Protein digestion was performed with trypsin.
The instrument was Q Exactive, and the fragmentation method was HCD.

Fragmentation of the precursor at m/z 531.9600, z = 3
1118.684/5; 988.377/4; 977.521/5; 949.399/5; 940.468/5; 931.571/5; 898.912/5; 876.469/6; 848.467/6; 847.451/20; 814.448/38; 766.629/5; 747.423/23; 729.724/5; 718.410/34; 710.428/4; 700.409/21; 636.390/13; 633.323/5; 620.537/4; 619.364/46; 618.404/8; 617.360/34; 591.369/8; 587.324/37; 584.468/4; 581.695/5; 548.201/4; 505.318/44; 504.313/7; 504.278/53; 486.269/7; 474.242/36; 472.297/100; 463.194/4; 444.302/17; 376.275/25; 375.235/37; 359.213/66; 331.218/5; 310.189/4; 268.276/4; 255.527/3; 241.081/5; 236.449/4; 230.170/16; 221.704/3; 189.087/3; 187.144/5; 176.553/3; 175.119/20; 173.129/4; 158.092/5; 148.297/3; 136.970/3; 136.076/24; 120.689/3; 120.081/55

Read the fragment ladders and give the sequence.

The uncharged mass of the precursor at m/z 531.9600 (3+) is 1592.858 Da.

Reading from the C-terminal end, the y series starts at water plus a proton (19.018):
y1 175.119: +156.101 = R
y3 375.235: +200.116 = possibly L/I + S, or T + V
y4 504.278: +129.043 = E
y5 617.360: +113.082 = L/I
y6 718.410: +101.050 = T
y7 847.451: +129.041 = E
Subtracting the last y ion from MH+: 746.41 = residues not identified by this step

b fragments, read from the N-terminus, starting with one proton (1.007):
b1 359.213: +358.206 = E with the terminal +229.16
b2 472.297: +113.084 = L/I
b3 619.364: +147.067 = F
b4 747.423: +128.059 = Q
b5 876.469: +129.046 = E
b6 977.521: +101.052 = T

That gives [TMT6plex]-ELFQETLE<gap 200.116>R; these steps do not settle the rest. L is written for L/I.

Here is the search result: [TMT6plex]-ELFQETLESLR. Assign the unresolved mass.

200.116 = SL (calculated 200.116)
The whole peptide comes to 1592.861 Da, against 1592.858 measured.

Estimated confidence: 0.99
Peaks accounted for:
imm. F 120.081
y1-NH3 158.092
y1 175.119
intact tag 230.170
a1 331.218
b1 359.213
y3 375.235
a2 444.302
b2 472.297
y4-H2O 486.269
y4 504.278
a3 591.369
y5 617.360
b3 619.364
y6 718.410
b4 747.423
y7 847.451
a5 848.467
b5 876.469
b6 977.521
Further peaks fit a co-eluting peptide: [TMT6plex]-EDILNYLEK[TMT6plex] (3+, m/z 532.31): y1 376.275, b2 474.242, y2 505.318, b3 587.324, y3 618.404, b4 700.409, b5 814.448